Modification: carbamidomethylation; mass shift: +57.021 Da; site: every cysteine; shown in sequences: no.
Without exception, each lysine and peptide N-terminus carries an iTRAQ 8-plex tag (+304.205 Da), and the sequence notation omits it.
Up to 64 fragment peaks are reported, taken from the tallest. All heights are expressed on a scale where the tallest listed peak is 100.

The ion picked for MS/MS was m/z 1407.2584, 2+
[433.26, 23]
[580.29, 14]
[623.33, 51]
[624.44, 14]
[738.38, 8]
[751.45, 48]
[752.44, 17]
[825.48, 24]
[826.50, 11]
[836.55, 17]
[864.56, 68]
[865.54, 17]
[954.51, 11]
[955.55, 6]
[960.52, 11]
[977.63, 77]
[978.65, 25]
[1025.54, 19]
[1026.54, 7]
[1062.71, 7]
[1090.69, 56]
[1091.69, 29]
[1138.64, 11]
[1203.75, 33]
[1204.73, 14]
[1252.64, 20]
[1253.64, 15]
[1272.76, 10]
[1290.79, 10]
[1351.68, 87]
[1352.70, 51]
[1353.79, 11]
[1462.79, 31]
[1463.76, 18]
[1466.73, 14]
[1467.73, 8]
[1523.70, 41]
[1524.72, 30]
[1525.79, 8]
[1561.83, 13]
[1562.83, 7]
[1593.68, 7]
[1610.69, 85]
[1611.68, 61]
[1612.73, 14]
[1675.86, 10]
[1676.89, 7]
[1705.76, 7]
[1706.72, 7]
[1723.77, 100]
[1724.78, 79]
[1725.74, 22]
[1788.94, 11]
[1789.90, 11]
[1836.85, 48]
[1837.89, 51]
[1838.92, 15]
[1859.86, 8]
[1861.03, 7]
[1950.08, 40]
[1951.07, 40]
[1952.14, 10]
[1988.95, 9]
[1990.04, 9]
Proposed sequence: QFGNILILSGDVNLAESDLAYTR, fairly confident
PTMs: only the fixed ones
Elemental formula: C118[13C]7H201N32[15N]O40
Theoretical neutral mass: 2812.4914 Da
Share of listed intensity explained: 95%
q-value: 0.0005
Order taken from the database: G3-N4, L19-R23
Labelled peaks:
y16 1723.77
y12 1351.68
y15 1610.69
y16+i 1724.78
b6 977.63
b5 864.56
y15+i 1611.68
b7 1090.69
y5 623.33
y12+i 1352.70
y17+i 1837.89
b4 751.45
y17 1836.85
y14 1523.70
y18 1950.08
y18+i 1951.07
b8 1203.75
b11 1462.79
y14+i 1524.72
b7+i 1091.69
b6+i 978.65
y7 825.48
b1 433.26
y11 1252.64
y9 1025.54
b11+i 1463.76
b5+i 865.54
b4+i 752.44
a5 836.55
y11+i 1253.64
y13 1466.73
y5+i 624.44
b2 580.29
b8+i 1204.73
b12 1561.83
b14 1788.94
y10 1138.64
b14+i 1789.90
y8 954.51
b6-NH3 960.52
y7+i 826.50
b9 1290.79
b9-H2O 1272.76
b13 1675.86
b16+i 1990.04
b16 1988.95
y6 738.38
y13+i 1467.73
b15 1859.86
y15-NH3 1593.68
a7 1062.71
y9+i 1026.54
b13+i 1676.89
b15+i 1861.03
y16-H2O+i 1706.72
b12+i 1562.83
y16-H2O 1705.76
y8+i 955.55

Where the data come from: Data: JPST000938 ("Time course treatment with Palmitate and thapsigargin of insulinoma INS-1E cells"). Organism of origin: Rattus rattus. Proteolysis was carried out with trypsin. Mass spectrometer LTQ Orbitrap Velos, fragmentation CID. Low-resolution MS/MS; allow 0.5 m/z on fragment masses.